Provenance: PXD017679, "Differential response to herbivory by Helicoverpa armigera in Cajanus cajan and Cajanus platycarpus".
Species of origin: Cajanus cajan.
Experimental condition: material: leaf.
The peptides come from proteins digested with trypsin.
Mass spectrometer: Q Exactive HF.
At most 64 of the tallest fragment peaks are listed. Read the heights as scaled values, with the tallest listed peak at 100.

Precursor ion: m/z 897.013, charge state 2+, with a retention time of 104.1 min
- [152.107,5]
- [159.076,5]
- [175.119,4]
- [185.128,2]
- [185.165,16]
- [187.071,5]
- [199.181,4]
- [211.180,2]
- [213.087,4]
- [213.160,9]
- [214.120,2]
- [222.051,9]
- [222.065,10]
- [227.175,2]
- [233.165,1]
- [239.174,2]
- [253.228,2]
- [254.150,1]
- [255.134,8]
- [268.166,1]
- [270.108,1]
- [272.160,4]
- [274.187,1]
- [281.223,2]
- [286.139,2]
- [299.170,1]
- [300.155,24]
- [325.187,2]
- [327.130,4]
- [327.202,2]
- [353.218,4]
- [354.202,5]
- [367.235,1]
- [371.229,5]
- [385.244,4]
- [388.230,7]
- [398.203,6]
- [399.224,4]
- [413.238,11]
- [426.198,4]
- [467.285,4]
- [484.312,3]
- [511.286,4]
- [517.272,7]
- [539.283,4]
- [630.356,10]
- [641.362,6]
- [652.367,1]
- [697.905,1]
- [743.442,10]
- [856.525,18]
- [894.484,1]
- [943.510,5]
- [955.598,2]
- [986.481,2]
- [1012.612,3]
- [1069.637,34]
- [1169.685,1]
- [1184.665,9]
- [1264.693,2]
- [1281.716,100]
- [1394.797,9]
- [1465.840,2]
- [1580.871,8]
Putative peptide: LVDALPDGGVLLLENVR, probability 99%
PTMs: none | Formula: C80H137N21O25 | Matched intensity: 76% | Bond coverage: 15 of 16 | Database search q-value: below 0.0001 | Protein match: Phosphoglycerate kinase (KK1_046179, A0A151QRT5) | Residues: 184-200 | Organism: Cajanus cajan | Measured neutral mass: 1792.011 Da | Residues the ladder does not order: L1-V2
Fragment assignments: 1281.72 -> y(12) | 1069.64 -> y(10) | 300.16 -> int. DAL | 856.53 -> y(7) | 185.17 -> a(2) | 743.44 -> y(6) | 630.36 -> y(5) | 213.16 -> b(2) | 1394.80 -> y(13) | 1184.67 -> y(11) | 1580.87 -> y(15) | 517.27 -> y(4) | 388.23 -> y(3) | 641.36 -> y(12)(2+) | 159.08 -> int. DA-28 | 371.23 -> a(4) | 187.07 -> int. DA | 175.12 -> y(1) | 426.20 -> int. PDGGV | 539.28 -> int. PDGGVL | 399.22 -> b(4) | 327.13 -> int. PDGG | 199.18 -> int. LL-28 | 213.09 -> int. PD | 1012.61 -> y(9) | 327.20 -> int. GGVL | 1264.69 -> y(12)-17 | 955.60 -> y(8) | 227.18 -> int. LL | 286.14 -> int. VDA | 185.13 -> int. AL | 1465.84 -> y(14) | 214.12 -> int. NV | 274.19 -> y(2) | 697.91 -> y(13)(2+) | 270.11 -> int. PDG